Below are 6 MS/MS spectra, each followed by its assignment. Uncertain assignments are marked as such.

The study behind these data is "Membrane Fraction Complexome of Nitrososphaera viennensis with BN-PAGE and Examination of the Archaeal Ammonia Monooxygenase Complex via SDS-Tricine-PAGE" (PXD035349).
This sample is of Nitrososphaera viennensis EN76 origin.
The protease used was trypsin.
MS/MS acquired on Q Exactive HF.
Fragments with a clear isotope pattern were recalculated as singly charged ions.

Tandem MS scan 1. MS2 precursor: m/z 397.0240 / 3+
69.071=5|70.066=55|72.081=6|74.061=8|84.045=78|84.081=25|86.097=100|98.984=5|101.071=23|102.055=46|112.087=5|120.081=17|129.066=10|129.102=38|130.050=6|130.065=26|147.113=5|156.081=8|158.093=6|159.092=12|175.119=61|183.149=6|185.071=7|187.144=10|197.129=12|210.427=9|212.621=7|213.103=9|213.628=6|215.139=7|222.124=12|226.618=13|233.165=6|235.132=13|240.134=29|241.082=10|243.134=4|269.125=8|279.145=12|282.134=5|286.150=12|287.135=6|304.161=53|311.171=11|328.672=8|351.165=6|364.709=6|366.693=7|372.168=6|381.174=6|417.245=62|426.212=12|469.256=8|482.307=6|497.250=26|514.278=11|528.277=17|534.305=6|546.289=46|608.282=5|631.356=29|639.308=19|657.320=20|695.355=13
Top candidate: no peptide assigned
Neutral mass: 1188.050 Da

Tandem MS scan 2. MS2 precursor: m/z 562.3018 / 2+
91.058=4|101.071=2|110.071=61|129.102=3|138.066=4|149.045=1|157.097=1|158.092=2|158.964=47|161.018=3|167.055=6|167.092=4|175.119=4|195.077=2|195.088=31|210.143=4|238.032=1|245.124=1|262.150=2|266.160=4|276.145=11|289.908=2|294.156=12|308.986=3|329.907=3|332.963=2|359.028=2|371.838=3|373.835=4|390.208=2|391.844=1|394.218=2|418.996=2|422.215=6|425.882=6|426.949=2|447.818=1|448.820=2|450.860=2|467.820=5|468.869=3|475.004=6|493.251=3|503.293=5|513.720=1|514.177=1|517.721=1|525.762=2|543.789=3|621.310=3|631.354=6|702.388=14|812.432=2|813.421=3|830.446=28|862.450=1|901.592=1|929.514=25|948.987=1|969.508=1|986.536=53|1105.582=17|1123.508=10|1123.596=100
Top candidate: unassigned
Neutral mass: 1122.589 Da

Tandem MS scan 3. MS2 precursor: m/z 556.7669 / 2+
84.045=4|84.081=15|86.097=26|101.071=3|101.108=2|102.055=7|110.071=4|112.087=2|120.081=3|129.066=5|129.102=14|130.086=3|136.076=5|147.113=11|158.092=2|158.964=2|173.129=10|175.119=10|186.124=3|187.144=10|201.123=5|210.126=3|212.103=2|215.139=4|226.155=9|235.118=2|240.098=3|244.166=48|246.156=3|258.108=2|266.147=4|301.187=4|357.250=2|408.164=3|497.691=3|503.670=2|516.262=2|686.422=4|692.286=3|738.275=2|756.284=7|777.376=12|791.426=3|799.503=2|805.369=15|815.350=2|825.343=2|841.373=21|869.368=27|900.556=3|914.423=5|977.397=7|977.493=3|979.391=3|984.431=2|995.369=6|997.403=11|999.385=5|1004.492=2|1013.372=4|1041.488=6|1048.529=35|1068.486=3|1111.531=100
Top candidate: unidentified
Neutral mass: 1111.519 Da

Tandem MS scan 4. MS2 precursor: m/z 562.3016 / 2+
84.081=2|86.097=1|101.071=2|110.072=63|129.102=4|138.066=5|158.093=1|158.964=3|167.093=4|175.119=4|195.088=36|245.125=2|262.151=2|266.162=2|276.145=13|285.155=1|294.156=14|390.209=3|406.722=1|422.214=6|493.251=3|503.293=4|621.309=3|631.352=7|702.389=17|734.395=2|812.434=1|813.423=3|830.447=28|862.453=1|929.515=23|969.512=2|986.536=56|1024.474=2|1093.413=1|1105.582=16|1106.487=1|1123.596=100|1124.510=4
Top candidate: unidentified
Neutral mass: 1122.589 Da

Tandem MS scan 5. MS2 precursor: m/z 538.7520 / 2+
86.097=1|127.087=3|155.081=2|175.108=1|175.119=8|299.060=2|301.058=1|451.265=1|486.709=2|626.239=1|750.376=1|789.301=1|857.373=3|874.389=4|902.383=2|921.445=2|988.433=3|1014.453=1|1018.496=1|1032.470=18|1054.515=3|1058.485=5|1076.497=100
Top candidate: no confident match
Neutral mass: 1075.489 Da

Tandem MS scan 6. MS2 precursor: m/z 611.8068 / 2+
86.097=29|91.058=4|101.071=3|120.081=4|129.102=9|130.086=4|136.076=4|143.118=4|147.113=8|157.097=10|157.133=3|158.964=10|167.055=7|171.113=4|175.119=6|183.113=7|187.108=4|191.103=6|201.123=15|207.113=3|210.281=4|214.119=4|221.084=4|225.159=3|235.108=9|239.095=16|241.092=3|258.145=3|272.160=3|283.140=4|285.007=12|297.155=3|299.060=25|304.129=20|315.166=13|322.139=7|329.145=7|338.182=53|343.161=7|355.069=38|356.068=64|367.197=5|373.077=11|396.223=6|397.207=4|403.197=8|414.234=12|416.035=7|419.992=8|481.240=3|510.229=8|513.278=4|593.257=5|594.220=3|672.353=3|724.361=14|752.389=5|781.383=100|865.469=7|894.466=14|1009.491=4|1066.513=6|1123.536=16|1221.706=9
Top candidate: no reliable match
Neutral mass: 1221.599 Da